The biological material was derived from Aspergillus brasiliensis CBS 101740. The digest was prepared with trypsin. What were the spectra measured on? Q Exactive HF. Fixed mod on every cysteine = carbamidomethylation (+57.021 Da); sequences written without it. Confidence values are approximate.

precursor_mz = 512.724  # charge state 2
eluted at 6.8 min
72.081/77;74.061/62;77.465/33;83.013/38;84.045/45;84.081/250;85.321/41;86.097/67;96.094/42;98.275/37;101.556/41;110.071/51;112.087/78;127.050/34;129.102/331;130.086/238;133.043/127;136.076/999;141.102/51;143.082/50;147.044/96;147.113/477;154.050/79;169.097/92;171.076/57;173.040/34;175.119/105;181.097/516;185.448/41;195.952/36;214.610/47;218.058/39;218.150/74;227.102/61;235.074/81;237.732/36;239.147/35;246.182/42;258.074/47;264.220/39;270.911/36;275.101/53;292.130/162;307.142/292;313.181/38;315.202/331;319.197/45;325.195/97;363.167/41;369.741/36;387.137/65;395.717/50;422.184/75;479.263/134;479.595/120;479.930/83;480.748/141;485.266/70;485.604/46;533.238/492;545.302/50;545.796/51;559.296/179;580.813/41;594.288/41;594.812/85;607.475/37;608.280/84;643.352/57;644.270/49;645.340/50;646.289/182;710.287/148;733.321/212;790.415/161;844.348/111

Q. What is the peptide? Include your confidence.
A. YQAEPECK, 98%

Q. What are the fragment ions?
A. {"147.113": "y1 +K", "307.142": "y2 +C", "533.238": "y4 +PE", "733.321": "y6 +AE", "292.130": "b2 +YQ", "363.167": "b3 +A", "129.102": "y1-H2O", "130.086": "y1-NH3", "644.270": "y5-H2O", "844.348": "y7-NH3", "422.184": "y7-H2O++", "275.101": "b2-NH3", "84.045": "imm(E-H2O)", "84.081": "imm(K-NH3)", "133.043": "imm(C(cam))", "136.076": "imm(Y)"}

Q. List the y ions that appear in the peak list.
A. y1, y2, y4 and y6.